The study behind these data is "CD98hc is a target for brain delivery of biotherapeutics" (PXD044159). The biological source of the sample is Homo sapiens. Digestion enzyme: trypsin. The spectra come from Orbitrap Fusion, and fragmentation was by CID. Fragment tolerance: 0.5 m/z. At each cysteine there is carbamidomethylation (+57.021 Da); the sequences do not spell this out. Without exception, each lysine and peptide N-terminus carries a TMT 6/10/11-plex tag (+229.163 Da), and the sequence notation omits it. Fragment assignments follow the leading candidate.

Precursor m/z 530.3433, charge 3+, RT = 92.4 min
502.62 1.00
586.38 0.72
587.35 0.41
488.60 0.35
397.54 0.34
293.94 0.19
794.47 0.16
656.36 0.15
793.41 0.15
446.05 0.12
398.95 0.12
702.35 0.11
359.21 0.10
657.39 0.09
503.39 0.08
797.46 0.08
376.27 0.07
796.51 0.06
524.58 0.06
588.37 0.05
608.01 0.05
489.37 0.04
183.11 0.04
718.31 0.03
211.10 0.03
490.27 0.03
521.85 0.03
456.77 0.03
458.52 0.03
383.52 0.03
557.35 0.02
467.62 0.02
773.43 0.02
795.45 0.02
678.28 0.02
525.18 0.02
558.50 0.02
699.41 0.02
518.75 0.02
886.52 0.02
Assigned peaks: y1 +K (376.27), y3 +PL (586.38), y3 2+ (293.94), y4 +L (699.41), y5 +P (796.51), y5 2+ (398.95), b3 +DVI (557.35), b4 +V (656.36), b5 +H (793.41), b5 2+ (397.54), b6 2+ +P (446.05), b7 2+ +L (502.62), y1-NH3 (359.21)
Proposed peptide: DVIVHPLPLK
Certainty: secure, 99%
Not ruled out: none
Modified residues: only the fixed ones
Intensity explained: 62%
Protein's organism: Homo sapiens
Precursor neutral mass: 1588.008 Da
Order taken from the database: D1-I3, P8-L9